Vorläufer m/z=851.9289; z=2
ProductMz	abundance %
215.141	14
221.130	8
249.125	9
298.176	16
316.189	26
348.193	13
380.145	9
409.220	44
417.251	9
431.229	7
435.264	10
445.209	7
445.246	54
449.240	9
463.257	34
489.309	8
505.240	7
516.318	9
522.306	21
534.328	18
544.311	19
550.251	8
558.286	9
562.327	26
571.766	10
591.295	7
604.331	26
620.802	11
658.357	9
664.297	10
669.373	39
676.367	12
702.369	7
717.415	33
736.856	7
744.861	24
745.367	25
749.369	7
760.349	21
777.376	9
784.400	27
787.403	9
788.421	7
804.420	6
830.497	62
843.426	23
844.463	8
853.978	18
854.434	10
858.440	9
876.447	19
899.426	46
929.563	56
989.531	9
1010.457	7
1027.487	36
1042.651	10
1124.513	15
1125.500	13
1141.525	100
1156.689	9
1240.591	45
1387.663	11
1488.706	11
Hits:
1. TITFVNQDDFISFR (0.99)
Explained intensity: 62% | Neutral mass: 1701.843 Da | Stretches of unproven order: T1-I2, S12-R14
Interpreted peaks: {"y(9)+": 1141.525, "b(4)-H2O+": 445.246, "y(7)+": 899.426, "y(10)+": 1240.591, "y(3)+": 409.220, "y(5)+": 669.373, "y(8)+": 1027.487, "b(4)+": 463.257, "y(6)+": 784.400, "b(3)+": 316.189, "b(5)+": 562.327, "y(12)++ isotope": 745.367, "y(12)++": 744.861, "y(4)+": 522.306, "b(5)-H2O+": 544.311, "a(5)+": 534.328, "b(3)-H2O+": 298.176, "y(9)-NH3+": 1124.513, "b(2)+": 215.141, "int. TFV": 348.193, "b(6)+": 676.367, "y(11)+": 1387.663, "y(10)++": 620.802, "y(12)+": 1488.706, "a(4)+": 435.264, "b(7)-NH3+": 787.403, "b(6)-H2O+": 658.357, "int. TF": 249.125, "int. TF-CO": 221.130, "y(8)-NH3+": 1010.457, "y(8)-H2O++": 505.240, "b(7)+": 804.420}

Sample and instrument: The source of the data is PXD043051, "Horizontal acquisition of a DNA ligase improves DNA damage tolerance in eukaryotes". The material is from Adineta vaga. The sample: material: whole animal soluble protein extract. Digested with trypsin. What were the spectra measured on? timsTOF Pro.